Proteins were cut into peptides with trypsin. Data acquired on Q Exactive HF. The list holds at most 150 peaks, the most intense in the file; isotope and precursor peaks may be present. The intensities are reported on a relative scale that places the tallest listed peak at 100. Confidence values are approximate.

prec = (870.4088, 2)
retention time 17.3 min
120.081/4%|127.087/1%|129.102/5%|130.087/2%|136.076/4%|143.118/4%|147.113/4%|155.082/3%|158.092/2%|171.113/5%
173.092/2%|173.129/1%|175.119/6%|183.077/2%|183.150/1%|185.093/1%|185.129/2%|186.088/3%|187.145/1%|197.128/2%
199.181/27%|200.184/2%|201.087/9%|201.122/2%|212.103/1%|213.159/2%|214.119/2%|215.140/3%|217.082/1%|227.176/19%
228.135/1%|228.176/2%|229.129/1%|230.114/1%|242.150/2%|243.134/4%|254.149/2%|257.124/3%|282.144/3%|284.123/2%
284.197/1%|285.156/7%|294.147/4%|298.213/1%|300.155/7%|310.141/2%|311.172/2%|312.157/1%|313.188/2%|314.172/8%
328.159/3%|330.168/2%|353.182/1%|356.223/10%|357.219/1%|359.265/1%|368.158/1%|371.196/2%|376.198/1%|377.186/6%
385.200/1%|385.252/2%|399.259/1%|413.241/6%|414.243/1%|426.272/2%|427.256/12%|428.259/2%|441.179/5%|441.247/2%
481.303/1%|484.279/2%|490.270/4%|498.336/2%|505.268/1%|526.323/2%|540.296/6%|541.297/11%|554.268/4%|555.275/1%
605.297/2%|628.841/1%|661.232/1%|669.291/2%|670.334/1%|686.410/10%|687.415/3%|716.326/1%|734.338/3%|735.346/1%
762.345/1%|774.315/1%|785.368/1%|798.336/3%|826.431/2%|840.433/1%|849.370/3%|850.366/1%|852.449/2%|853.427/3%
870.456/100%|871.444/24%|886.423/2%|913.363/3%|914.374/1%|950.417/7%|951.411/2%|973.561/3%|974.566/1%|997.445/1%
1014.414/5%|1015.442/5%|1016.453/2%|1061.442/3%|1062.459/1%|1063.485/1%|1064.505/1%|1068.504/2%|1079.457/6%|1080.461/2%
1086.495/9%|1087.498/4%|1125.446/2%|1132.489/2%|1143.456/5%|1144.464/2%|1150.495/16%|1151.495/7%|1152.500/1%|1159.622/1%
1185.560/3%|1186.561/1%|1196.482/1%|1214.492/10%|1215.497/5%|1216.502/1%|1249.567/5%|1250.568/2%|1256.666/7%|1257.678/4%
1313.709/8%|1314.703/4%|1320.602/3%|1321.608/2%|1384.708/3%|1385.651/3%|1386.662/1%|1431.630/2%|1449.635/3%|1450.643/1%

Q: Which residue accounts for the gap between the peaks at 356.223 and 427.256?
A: The residue matching the gap of 71.033 is alanine (A), residue mass 71.037.

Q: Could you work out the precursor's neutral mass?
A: Subtract 1.00728 from the m/z and multiply the result by 2: 1738.803 Da.

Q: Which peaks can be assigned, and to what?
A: y1+ +K = 147.113, y2+ +M[+15.9949] = 294.147, y3+ +M[+15.9949] = 441.179, y4+ +L = 554.268, y5+ +D = 669.291, y6+ +E = 798.336, y7+ +D = 913.363, y8+ +T = 1014.414, y9+ +E = 1143.456, y10+ +A = 1214.492, b2+ +LI = 227.176, b3+ +E = 356.223, b4+ +A = 427.256, b5+ +V = 526.323, y1-H2O+ = 129.102, y1-NH3+ = 130.087, y3-CH4SO+ = 377.186, y4-CH4SO+ = 490.270, y5-CH4SO+ = 605.297, y6-CH4SO+ = 734.338, y7-CH4SO+ = 849.370, y8-CH4SO+ = 950.417, y9-CH4SO+ = 1079.457, y9-H2O+ = 1125.446, y10-CH4SO+ = 1150.495, y10-H2O+ = 1196.482, y11-CH4SO+ = 1249.567, y12-CH4SO+ = 1320.602, y13-CH4SO+ = 1449.635, a2+ = 199.181, a4+ = 399.259, AVA internal = 242.150, EAV-H2O internal = 282.144, EAV internal = 300.155, IEA internal = 314.172, EAVA internal = 371.196, IEAV internal = 413.241, a2+ 13C = 200.184, b2+ 13C = 228.176, IEAV internal 13C = 414.243, b4+ 13C = 428.259, y4+ 13C = 555.275, y6-CH4SO+ 13C = 735.346, y7+ 13C = 914.374, y9-CH4SO+ 13C = 1080.461, y9+ 13C = 1144.464, y10-CH4SO+ 13C = 1151.495, y10-CH4SO+ 13C2 = 1152.500, y10+ 13C = 1215.497, y10+ 13C2 = 1216.502, y11-CH4SO+ 13C = 1250.568, y12-CH4SO+ 13C = 1321.608, y13-CH4SO+ 13C = 1450.643

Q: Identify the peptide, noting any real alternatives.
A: LIEAVAETDEDLM[+15.9949]M[+15.9949]K
Estimated confidence: confident, 99%

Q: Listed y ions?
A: y1, y2, y3, y4, y5, y6, y7, y8, y9 and y10.

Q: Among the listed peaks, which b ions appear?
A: b2, b3, b4 and b5.

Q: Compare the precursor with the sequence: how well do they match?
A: Error in ppm: +1.5 (calculated m/z 870.4075).

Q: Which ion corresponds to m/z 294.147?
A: The signal at m/z 294.147 corresponds to y2+, namely the last 2 residues (MK), charge 1+.